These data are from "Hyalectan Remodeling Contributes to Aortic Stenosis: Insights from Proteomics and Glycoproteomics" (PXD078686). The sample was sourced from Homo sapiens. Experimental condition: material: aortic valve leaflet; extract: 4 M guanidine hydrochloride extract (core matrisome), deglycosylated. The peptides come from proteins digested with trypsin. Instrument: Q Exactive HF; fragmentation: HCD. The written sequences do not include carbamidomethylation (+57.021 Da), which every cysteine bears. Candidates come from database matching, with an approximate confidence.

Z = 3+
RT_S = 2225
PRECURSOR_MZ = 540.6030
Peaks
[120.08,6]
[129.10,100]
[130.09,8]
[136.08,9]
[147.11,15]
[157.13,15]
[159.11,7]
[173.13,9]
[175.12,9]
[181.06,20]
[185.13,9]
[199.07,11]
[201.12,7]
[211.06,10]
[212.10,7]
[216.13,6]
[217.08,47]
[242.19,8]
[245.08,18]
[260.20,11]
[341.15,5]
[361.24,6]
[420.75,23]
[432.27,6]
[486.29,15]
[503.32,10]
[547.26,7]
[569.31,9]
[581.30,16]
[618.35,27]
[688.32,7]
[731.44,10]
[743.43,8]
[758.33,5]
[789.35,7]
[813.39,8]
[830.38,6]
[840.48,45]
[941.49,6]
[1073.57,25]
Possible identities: {"DESSKPNMIDAATLK": 0.99}
Modifications: none | Molecular formula: C67H114N18O26S | Calculated mass: 1618.7872 Da | Bond coverage: 9 of 14 | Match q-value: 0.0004 | Source protein: Fibrinogen gamma chain (FGG, P02679) | Protein positions: 97-111 | Specificity: one end was not made by the enzyme
Peak assignments:
129.10	y1-H2O
217.08	a2
618.35	y6
1073.57	y10
245.08	b2
147.11	y1
486.29	y5-NH3
260.20	y2
503.32	y5
731.44	y7
130.09	y1-NH3
242.19	y2-H2O
361.24	y3
758.33	b7